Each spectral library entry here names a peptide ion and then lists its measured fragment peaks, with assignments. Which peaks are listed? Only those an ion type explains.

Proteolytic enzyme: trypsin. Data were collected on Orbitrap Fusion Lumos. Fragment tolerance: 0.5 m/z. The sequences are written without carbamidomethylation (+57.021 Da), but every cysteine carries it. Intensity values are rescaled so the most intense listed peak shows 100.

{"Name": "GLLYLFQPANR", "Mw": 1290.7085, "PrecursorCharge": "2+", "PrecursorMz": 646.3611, "peak_list": [[171.16, 8, "b2"], [284.29, 21, "b3"], [419.32, 14, "a4"], [447.30, 18, "b4"], [457.34, 43, "y4"], [532.34, 20, "a5"], [560.43, 12, "b5"], [568.27, 7, "y5-NH3"], [585.44, 35, "y5"], [586.51, 11, "y5 13C"], [637.65, 7, "precursor-H2O++"], [732.47, 100, "y6"], [845.52, 57, "y7"], [991.60, 10, "y8-NH3"], [1008.55, 65, "y8"], [1121.65, 11, "y9"]]}
ID confidence: 99%